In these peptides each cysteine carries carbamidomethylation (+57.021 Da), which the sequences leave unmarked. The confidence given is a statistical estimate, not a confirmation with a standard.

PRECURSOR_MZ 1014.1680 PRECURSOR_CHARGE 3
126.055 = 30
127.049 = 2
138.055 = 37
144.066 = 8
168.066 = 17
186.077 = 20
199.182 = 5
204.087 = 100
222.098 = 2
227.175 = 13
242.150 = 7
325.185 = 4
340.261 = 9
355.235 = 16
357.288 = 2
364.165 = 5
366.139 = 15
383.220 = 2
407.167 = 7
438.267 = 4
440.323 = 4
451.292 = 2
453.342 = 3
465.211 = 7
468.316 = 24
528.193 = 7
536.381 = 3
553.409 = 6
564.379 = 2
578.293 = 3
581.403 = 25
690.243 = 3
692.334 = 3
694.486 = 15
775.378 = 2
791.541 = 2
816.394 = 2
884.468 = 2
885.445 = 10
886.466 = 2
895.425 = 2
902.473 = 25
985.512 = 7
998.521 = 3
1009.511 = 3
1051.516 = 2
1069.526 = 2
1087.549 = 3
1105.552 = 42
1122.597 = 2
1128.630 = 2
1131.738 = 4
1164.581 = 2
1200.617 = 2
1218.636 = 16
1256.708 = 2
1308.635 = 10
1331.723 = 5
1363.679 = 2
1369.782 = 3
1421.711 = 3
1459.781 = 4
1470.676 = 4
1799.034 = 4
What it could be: no peptide assigned
Neutral mass: 3039.482 Da

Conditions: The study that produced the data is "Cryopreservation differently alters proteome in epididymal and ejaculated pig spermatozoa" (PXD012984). Origin (species): Sus scrofa domesticus. The sample: material: spermatozoa. Digestion was done with trypsin. The data come from TripleTOF 5600.